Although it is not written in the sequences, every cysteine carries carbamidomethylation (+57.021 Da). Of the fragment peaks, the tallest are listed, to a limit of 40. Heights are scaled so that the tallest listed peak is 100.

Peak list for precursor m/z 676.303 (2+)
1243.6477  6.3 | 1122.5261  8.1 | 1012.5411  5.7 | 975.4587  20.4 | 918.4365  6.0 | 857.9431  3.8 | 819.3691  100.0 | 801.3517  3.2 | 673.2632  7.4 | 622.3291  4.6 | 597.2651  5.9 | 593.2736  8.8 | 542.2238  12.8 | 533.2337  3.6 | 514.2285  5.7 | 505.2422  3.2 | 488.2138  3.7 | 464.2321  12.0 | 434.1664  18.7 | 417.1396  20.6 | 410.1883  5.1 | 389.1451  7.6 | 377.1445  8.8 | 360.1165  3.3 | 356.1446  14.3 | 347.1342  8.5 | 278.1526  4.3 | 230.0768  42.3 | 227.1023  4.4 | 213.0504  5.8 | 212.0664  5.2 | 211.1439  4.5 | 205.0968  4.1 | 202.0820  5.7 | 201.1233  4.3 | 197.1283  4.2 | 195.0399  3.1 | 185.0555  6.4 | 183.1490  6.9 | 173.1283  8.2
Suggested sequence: DNFGVPEEWMK
ID confidence: 0.99
Theoretical neutral mass: 1350.5914 Da
From protein: Gamma-glutamyl phosphate reductase (proA, O67166)
Organism: Aquifex aeolicus
Stretches of unproven order: D1-N2, P6-E7, M10-K11
Fragment annotation: int. VP = 197.13, a2 = 202.08, int. FG = 205.10, b2-H2O = 212.07, b2-NH3 = 213.05, int. PE = 227.10, b2 = 230.08, y2 = 278.15, int. PEE = 356.14, b3-NH3 = 360.12, b3 = 377.14, y6^2+ = 410.19, b4-NH3 = 417.14, b4 = 434.17, y3 = 464.23, a5 = 505.24, b5 = 533.23, int. PEEW = 542.22, y4 = 593.27, int. PEEWM = 673.26, y6-H2O = 801.35, y6 = 819.37, y7 = 918.44, y8 = 975.46, y9 = 1122.53

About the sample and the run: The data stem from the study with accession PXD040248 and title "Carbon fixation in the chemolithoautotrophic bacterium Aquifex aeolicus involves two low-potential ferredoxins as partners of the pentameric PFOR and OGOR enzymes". The sample derives from Aquifex aeolicus. Sample details: strain: VF5; material: cells; medium: SME mineral medium with thiosulfate under H2/CO2; time: late exponential phase; extract: total protein extract (5% SDS), S-Trap digestion. Enzymatic digestion was performed using trypsin. Spectra were recorded on Q Exactive using HCD fragmentation.